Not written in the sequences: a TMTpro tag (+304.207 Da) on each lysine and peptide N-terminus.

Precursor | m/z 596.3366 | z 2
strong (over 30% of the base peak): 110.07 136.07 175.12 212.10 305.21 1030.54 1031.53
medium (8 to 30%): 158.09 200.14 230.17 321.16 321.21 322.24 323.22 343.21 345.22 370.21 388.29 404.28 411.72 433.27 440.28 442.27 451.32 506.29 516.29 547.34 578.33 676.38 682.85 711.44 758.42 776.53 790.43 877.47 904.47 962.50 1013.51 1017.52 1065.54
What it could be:
* ELENNIR: 0.85
* ELENAVGR: 0.10
Formula: C44[13C]7H87N13[15N]2O17 | Calculated mass: 1190.6580 Da | Share of listed intensity explained: 29% | Bonds covered: 6 of 6 | Source protein: Protein kinase C epsilon type (Prkce, P16054) | Position in protein: 358-364 | Organism: Mus musculus
Ion assignments (top candidate): 175.12 (y1), 516.29 (y4), 758.42 (y6), 547.34 (b2), 676.38 (b3), 790.43 (b4), 904.47 (b5), 158.09 (y1-NH3), 305.21 (whole tag)

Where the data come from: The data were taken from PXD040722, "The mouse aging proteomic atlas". Organism of origin: Mus musculus. Experimental condition: strain: C57BL/6J; genotype: wild type; mixed in run: ages 6, 15, 24 and 30 months. The digestion used trypsin. Instrument | Orbitrap Fusion Lumos.